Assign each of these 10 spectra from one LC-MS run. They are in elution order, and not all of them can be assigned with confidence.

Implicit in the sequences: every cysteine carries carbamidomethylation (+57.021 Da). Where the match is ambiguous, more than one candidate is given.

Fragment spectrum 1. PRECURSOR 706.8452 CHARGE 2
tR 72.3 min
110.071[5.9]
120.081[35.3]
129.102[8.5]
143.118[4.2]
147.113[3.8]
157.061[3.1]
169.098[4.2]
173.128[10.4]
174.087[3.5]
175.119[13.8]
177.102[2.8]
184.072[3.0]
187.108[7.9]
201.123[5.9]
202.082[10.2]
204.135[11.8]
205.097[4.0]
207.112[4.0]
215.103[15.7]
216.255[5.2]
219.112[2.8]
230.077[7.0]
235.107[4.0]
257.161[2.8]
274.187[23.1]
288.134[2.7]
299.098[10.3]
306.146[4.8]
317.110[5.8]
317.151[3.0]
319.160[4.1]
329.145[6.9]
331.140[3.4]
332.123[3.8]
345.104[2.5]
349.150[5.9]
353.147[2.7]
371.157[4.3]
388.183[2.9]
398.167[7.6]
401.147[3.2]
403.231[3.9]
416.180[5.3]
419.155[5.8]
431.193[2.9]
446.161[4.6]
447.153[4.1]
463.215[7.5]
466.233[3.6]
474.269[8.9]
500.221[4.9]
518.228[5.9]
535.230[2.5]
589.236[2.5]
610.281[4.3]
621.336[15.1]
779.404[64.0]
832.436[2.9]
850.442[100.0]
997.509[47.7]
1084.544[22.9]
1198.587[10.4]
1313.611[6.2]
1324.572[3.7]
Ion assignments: 120.081 [immonium F] | 174.087 [internal-NS-CO] | 175.119 [y1] | 184.072 [internal-NS-H2O] | 187.108 [a2] | 202.082 [internal-NS] | 207.112 [internal-SF-CO] | 215.103 [b2] | 219.112 [internal-FA] | 230.077 [internal-DN] | 235.107 [internal-SF] | 257.161 [y2-NH3] | 274.187 [y2] | 288.134 [internal-SFA-H2O] | 299.098 [internal-DNS-H2O] | 306.146 [internal-SFA] | 317.110 [internal-DNS] | 329.145 [b3] | 331.140 [internal-NSF-H2O] | 349.150 [internal-NSF] | 388.183 [a4] | 398.167 [b4-H2O] | 403.231 [y3] | 416.180 [b4] | 474.269 [y4] | 621.336 [y5] | 779.404 [y7] | 832.436 [y8-H2O] | 850.442 [y8] | 997.509 [y9] | 1084.544 [y10] | 1198.587 [y11] | 1313.611 [y12]
Peptide matches:
#1 VDNSFAASFAEVR	99%
Chemical formula: C62H93N17O21 | Observed mass: 1411.676 Da | Order not fixed by the main ion series: A7-S8

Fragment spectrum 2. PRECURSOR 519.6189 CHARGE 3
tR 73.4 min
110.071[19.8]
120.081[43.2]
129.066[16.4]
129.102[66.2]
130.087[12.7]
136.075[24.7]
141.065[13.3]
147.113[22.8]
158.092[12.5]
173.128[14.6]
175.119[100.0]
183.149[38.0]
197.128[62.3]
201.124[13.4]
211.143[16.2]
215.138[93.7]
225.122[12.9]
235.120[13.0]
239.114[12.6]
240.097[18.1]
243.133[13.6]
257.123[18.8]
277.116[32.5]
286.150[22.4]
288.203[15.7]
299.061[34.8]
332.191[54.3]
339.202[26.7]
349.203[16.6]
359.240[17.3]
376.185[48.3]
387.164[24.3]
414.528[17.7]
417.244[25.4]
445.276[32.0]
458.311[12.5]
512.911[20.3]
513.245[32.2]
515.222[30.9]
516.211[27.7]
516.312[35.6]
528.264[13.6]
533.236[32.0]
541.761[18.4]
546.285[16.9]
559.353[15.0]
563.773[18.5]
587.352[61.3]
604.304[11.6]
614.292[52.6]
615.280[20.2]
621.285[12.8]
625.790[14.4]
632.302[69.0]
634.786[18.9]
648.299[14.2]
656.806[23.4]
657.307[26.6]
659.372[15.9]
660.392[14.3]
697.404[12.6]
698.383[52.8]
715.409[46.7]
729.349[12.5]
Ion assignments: 120.081 [immonium F] | 129.102 [y1-H2O] | 130.087 [y1-NH3] | 147.113 [y1] | 239.114 [b2-H2O] | 240.097 [b2-NH3] | 257.123 [b2] | 332.191 [y3] | 339.202 [internal-PIQ] | 376.185 [internal-FEV] | 387.164 [b3-NH3] | 445.276 [y4] | 515.222 [b4-H2O] | 516.211 [b4-NH3] | 516.312 [y5] | 533.236 [b4] | 587.352 [y6] | 604.304 [a5] | 614.292 [b5-H2O] | 615.280 [b5-NH3] | 632.302 [b5] | 698.383 [y7-NH3] | 715.409 [y7] | 729.349 [b6]
Peptide matches:
#1 QQFEVPIQAAIGQK	99%
Chemical formula: C70H113N19O21 | Observed mass: 1555.835 Da | Order not fixed by the main ion series: F3-E4, G12-Q13

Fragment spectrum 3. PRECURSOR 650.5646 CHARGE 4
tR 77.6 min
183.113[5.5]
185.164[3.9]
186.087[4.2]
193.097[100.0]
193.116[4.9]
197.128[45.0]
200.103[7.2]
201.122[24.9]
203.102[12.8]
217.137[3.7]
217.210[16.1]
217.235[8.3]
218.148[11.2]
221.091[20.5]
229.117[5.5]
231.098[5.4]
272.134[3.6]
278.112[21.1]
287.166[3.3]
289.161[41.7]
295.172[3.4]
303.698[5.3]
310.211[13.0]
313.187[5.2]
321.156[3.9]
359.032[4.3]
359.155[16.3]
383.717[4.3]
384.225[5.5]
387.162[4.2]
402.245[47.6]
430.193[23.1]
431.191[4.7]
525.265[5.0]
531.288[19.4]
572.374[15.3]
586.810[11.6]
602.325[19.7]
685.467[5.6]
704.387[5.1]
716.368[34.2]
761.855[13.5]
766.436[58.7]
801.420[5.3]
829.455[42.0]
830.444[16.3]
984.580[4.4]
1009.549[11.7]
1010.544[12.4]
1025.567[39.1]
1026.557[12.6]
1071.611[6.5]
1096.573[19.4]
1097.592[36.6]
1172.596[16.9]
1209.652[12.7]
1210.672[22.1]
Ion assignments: 186.087 [internal-NA] | 193.097 [a2] | 193.116 [y4-NH3(2+)] | 197.128 [internal-PV] | 221.091 [b2] | 272.134 [y3-NH3] | 278.112 [b3] | 289.161 [y3] | 310.211 [internal-PVI] | 402.245 [y4] | 531.288 [y5] | 586.810 [y11(2+)] | 602.325 [y6] | 716.368 [y7] | 829.455 [y8] | 1025.567 [y10] | 1172.596 [y11]
Peptide matches:
#1 GYGIMNHTFDKYM[Oxidation]PVINAEIGGR	75%
#2 GYGIM[Oxidation]NHTFDKYMPVINAEIGGR	15%
These differ only in where the modification sits.
Observed mass: 2598.229 Da

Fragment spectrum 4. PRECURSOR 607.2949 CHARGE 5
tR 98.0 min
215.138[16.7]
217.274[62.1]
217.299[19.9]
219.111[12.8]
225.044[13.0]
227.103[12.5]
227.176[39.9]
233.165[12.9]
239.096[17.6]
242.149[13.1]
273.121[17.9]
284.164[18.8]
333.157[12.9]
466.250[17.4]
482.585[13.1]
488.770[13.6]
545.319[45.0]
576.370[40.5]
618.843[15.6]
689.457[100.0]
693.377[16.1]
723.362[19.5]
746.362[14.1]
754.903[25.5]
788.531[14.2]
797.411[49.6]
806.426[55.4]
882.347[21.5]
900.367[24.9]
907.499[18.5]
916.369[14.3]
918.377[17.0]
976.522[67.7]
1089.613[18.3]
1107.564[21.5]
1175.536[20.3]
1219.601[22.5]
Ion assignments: 242.149 [internal-LAG] | 273.121 [internal-SNA] | 333.157 [internal-NAF] | 488.770 [y9(2+)] | 545.319 [y10(2+)] | 618.843 [y11(2+)] | 754.903 [y14(2+)] | 806.426 [y7] | 900.367 [b8-H2O] | 918.377 [b8] | 976.522 [y9] | 1089.613 [y10]
Peptide matches:
#1 ENMHYAATLAGM[Oxidation]AFSNAFLGINHSLAHK	60%
Observed mass: 3031.438 Da

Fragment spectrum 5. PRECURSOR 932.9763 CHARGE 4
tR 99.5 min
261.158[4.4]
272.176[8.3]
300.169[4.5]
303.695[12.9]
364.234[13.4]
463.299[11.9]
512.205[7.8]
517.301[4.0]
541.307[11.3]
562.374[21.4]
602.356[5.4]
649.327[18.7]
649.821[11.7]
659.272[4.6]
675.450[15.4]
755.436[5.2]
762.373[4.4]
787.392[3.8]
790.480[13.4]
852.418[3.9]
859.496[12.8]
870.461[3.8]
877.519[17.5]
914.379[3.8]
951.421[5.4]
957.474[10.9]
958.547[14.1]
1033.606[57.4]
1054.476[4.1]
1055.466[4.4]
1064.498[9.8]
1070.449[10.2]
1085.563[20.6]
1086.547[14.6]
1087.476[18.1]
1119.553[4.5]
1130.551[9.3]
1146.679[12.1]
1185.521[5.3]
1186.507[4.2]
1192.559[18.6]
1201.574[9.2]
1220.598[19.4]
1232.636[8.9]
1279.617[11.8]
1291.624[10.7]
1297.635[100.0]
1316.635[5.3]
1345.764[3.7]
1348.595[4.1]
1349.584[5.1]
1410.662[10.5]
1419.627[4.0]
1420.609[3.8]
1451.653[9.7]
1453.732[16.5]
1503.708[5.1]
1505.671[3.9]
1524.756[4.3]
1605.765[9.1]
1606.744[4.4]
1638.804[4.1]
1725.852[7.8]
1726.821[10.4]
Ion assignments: 364.234 [b3] | 463.299 [b4] | 512.205 [internal-PDANN] | 517.301 [b10(2+)] | 541.307 [y5] | 562.374 [b5] | 602.356 [b12(2+)] | 649.327 [y13(2+)] | 675.450 [b6] | 755.436 [y7] | 790.480 [b7] | 859.496 [b8-H2O] | 870.461 [y8] | 877.519 [b8] | 1033.606 [b10] | 1085.563 [y11] | 1146.679 [b11] | 1192.559 [y24(2+)] | 1279.617 [y13-H2O] | 1297.635 [y13] | 1345.764 [b14] | 1453.732 [y15] | 1524.756 [y16] | 1638.804 [y17] | 1725.852 [y18]
Peptide matches:
#1 IHLVVLDSVGIGAAPDANNFSNAGVPDGASDTLGHISK	99%
Chemical formula: C162H258N46O55 | Observed mass: 3727.876 Da | Order not fixed by the main ion series: I1-L3, V9-G10, P15-F20, G24-V25, P26-D27, G28-S30, T32-L33, G34-K38

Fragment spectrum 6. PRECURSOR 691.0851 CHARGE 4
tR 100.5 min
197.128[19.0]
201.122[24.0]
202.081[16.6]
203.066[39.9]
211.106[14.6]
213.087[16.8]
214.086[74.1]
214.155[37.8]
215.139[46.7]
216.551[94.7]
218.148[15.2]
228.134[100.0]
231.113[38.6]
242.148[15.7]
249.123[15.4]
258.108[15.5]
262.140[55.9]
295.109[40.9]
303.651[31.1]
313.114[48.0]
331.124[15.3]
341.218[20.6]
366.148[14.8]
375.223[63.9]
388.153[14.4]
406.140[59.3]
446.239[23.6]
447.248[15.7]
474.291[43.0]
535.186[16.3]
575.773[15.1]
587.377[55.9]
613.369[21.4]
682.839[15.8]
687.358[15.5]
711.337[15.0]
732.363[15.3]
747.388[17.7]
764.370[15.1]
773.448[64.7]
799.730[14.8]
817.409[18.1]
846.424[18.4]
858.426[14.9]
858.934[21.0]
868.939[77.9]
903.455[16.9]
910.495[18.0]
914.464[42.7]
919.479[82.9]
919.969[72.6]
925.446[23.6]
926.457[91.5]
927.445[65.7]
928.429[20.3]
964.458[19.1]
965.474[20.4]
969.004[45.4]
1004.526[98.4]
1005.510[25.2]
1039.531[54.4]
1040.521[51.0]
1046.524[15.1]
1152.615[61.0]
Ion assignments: 203.066 [b2] | 262.140 [y2] | 313.114 [b3-H2O] | 331.124 [b3] | 366.148 [internal-FM[Oxidation]A] | 375.223 [y3] | 447.248 [y7-NH3(2+)] | 474.291 [y4] | 587.377 [y5] | 773.448 [y6] | 868.939 [y14(2+)] | 919.479 [y15(2+)] | 969.004 [y16(2+)] | 1004.526 [y17(2+)]
Peptide matches:
#1 DSQEFM[Oxidation]AVTPDRTDLEHWLVLDK	99%
Chemical formula: C121H185N31O41S | Observed mass: 2760.311 Da | Order not fixed by the main ion series: D1-S2, E4-M6, P10-H17, D22-K23

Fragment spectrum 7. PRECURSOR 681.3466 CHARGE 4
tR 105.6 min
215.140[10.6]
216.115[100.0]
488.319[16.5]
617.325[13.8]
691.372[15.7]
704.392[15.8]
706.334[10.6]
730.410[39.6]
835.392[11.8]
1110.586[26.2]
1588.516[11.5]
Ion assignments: 488.319 [y4] | 617.325 [b5] | 691.372 [y12(2+)] | 704.392 [y6] | 706.334 [b12-NH3(2+)] | 730.410 [b6] | 1110.586 [y9]
Peptide matches:
#1 KPDIYIFDDSFSALDYKTDSLLR	90%
Chemical formula: C125H188N28O40 | Observed mass: 2721.357 Da | Order not fixed by the main ion series: K1-Y5, F7-F11, S12-L14, D15-K17, T18-D19, S20-R23

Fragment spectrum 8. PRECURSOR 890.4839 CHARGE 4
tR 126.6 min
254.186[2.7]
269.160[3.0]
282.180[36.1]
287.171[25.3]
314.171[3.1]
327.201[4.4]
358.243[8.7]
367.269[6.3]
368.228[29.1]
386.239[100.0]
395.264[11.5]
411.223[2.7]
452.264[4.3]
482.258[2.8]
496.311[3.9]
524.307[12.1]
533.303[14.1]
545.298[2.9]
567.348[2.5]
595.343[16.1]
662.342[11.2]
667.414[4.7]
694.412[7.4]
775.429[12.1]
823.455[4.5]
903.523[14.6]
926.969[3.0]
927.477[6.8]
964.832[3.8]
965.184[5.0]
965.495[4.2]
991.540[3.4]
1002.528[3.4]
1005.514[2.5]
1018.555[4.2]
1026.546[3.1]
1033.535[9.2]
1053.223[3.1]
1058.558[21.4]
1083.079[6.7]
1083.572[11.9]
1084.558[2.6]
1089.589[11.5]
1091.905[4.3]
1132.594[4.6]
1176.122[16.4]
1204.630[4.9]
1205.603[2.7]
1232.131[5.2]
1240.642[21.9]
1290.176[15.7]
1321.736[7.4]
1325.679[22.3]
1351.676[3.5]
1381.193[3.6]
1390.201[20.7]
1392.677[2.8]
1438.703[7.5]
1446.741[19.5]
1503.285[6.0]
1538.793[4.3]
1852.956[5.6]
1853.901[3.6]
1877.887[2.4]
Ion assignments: 269.160 [b3-H2O] | 282.180 [internal-PAI] | 287.171 [b3] | 314.171 [internal-LEA] | 358.243 [a4] | 368.228 [b4-H2O] | 386.239 [b4] | 395.264 [internal-PAIL] | 452.264 [y8(2+)] | 524.307 [internal-PAILE] | 533.303 [y5] | 545.298 [y10(2+)] | 595.343 [internal-PAILEA] | 662.342 [y6] | 667.414 [b7] | 775.429 [y7] | 903.523 [y8] | 926.969 [y17(2+)] | 964.832 [y27(3+)] | 1002.528 [y28(3+)] | 1018.555 [y9] | 1033.535 [y19(2+)] | 1058.558 [y30(3+)] | 1083.079 [y20(2+)] | 1083.572 [y20(2+) iso1] | 1089.589 [y10] | 1132.594 [y21(2+)] | 1176.122 [y22(2+)] | 1204.630 [y11] | 1232.131 [y23-NH3(2+)] | 1240.642 [y23(2+)] | 1290.176 [y24(2+)] | 1325.679 [y25(2+)] | 1351.676 [y12] | 1381.193 [y26-H2O(2+)] | 1390.201 [y26(2+)] | 1438.703 [y13] | 1446.741 [y27(2+)] | 1503.285 [y28(2+)] | 1538.793 [y29(2+)] | 1852.956 [y17]
Peptide matches:
#1 SAKVPAILEAVESVVGRPAFVSFDADKLEGSLTR	99%
Chemical formula: C159H260N42O50 | Observed mass: 3557.906 Da | Order not fixed by the main ion series: S1-K3, G16-R17, P18-V21, G30-R34

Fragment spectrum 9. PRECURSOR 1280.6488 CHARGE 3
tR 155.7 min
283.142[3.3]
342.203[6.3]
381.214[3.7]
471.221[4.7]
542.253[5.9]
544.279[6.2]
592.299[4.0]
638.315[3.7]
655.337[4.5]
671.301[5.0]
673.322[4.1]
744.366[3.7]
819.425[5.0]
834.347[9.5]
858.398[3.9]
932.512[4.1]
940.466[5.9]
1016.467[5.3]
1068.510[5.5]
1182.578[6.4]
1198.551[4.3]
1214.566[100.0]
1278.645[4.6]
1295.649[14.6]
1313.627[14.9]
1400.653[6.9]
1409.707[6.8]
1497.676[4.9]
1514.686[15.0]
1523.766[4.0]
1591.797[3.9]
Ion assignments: 342.203 [internal-ILD] | 381.214 [y3] | 471.221 [internal-LDNQ] | 542.253 [internal-PTSANA] | 544.279 [y4] | 638.315 [b6-NH3] | 655.337 [b6] | 673.322 [y5] | 744.366 [y6] | 858.398 [y7] | 940.466 [b9] | 1016.467 [y9] | 1182.578 [b11] | 1214.566 [y11] | 1278.645 [b12-NH3] | 1295.649 [b12] | 1313.627 [y12] | 1400.653 [y13] | 1409.707 [b14] | 1497.676 [y14-NH3] | 1514.686 [y14] | 1591.797 [b16-H2O]
Peptide matches:
#1 AILDNQGDLQNIGGISYLVELVNSVPTSANAEYYAK	90%
Chemical formula: C170H267N43O58 | Observed mass: 3838.925 Da | Order not fixed by the main ion series: A1-Q6, G7-L9, Q10-N11, I15-V22, P26-T27, S28-A29, Y34-K36

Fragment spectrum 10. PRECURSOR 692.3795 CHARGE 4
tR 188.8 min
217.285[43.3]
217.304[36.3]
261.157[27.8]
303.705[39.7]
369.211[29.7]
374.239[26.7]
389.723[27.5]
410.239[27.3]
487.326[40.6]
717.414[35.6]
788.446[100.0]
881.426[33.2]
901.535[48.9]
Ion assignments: 261.157 [y2] | 369.211 [internal-PTAV] | 374.239 [y3] | 410.239 [internal-PAAAV] | 487.326 [y4] | 717.414 [y6] | 788.446 [y7] | 881.426 [b10] | 901.535 [y8]
Peptide matches:
#1 SDPTAVPAAAVVMEGVVATVLATEILNK	90%
Chemical formula: C122H208N30O40S | Observed mass: 2765.489 Da | Order not fixed by the main ion series: S1-A10, V11-V20, T23-E24, N27-K28

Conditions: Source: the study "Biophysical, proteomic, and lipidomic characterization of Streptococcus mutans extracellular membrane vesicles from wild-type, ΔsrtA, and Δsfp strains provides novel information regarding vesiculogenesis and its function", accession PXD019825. Organism: Streptococcus mutans serotype C. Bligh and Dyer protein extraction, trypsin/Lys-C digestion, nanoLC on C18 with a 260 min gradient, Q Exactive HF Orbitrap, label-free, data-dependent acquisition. Recorded for this sample: material: cytoplasmic membrane; medium: Terleckyj defined medium; genotype: srtA deletion. The digest was prepared with trypsin. Measurements were performed with Q Exactive HF as the instrument.